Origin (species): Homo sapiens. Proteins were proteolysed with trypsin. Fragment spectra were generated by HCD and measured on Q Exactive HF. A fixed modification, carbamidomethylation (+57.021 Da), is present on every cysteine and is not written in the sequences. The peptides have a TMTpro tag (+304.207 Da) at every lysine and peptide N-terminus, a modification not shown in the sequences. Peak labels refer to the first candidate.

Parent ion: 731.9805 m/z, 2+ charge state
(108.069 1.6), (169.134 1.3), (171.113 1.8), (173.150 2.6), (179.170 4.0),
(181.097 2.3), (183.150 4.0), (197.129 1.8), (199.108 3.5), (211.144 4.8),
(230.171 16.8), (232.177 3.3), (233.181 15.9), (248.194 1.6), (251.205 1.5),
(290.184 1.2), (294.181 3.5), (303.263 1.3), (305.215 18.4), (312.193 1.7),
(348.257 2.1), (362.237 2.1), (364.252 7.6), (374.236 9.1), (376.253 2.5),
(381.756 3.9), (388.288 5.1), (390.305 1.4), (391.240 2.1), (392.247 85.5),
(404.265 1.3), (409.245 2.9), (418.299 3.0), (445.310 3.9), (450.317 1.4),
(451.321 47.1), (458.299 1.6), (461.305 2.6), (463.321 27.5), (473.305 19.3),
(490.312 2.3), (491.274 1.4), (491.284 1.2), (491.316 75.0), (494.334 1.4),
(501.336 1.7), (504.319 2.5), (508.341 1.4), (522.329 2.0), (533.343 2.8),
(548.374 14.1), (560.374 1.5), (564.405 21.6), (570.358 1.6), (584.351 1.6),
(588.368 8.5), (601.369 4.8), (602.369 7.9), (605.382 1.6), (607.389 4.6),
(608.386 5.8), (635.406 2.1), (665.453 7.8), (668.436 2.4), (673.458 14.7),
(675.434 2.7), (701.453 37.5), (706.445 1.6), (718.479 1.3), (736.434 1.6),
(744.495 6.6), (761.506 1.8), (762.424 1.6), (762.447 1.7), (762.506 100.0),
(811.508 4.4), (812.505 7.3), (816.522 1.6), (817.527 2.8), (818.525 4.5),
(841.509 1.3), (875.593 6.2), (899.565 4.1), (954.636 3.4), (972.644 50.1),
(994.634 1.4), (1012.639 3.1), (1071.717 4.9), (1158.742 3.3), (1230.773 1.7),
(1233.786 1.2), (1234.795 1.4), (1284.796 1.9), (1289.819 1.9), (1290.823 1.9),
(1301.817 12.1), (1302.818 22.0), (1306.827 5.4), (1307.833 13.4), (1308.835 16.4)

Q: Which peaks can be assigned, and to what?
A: VP-28 internal at 169.134 | PT-28 internal at 171.113 | PT-18 internal at 181.097 | PL-28 internal at 183.150 | VP internal at 197.129 | PT internal at 199.108 | PL internal at 211.144 | LPT-18 internal at 294.181 | intact tag at 305.215 | LPT internal at 312.193 | a_1 at 364.252 | y_4^2 at 381.756 | b_1 at 392.247 | PLPT internal at 409.245 | y_1 at 451.321 | a_2 at 463.321 | b_2-18 at 473.305 | b_2 at 491.316 | PLPTL internal at 522.329 | a_3 at 560.374 | y_2 at 564.405 | b_3-18 at 570.358 | b_3 at 588.368 | y_3 at 665.453 | a_4 at 673.458 | b_4 at 701.453 | y_4-18 at 744.495 | y_4 at 762.506 | y_5 at 875.593 | y_6-18 at 954.636 | y_6 at 972.644 | b_7-18 at 994.634 | b_7 at 1012.639 | y_7 at 1071.717

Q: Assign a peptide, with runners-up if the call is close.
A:
#1 SVPLPTLK | 99%